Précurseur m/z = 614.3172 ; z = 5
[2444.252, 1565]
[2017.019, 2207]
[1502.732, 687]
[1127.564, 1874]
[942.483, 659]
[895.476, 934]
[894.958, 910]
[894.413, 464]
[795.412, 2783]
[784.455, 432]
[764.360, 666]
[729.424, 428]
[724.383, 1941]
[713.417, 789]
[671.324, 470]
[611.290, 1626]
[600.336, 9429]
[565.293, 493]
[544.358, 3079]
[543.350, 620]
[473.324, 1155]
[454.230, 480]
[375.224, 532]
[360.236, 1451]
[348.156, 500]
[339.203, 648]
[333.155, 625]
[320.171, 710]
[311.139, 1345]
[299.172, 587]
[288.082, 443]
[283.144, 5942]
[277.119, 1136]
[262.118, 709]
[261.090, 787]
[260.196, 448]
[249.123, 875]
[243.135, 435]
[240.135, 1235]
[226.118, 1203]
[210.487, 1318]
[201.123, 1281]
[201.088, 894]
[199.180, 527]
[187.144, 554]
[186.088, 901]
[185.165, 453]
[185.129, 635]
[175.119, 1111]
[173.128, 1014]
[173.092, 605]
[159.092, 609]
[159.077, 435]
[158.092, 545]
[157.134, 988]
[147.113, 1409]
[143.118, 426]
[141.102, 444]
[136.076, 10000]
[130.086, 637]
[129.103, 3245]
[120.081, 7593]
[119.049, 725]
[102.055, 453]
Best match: YFEALGLEKPMPEDGYRGEDIIAIGKR, probability 90%
Chemical formula: C138H215N35O42S | Bonds covered: 8 of 26 | Source protein: Arginine--tRNA ligase (argS, P46906) | Location: 187-213 | Organism: Bacillus subtilis | Order taken from the database: Y1-F2, E3-L5, G6-K9, P10-M11, P12-I22, G25-K26
Annotation:
- 175.119: y1 +R
- 360.236: y3 +GK
- 473.324: y4 +I
- 544.358: y5 +A
- 894.958: y16++
- 2017.019: y18 +PM
- 2444.252: y22
- 311.139: b2 +YF
- 158.092: y1-NH3
- 283.144: a2
- 157.134: int AL-CO
- 173.092: int EA-CO
- 185.129: int AL
- 201.088: int EA
- 243.135: int LE
- 249.123: int FE-CO
- 277.119: int FE
- 320.171: int YR
- 348.156: int FEA
- 102.055: immonium E
- 120.081: immonium F
- 136.076: immonium Y

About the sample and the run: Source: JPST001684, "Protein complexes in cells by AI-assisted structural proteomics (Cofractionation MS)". The sample derives from Bacillus subtilis subsp. subtilis str. 168. Sample conditions: strain: 168. Enzyme used for proteolysis: trypsin. Instrument for these spectra: Q Exactive.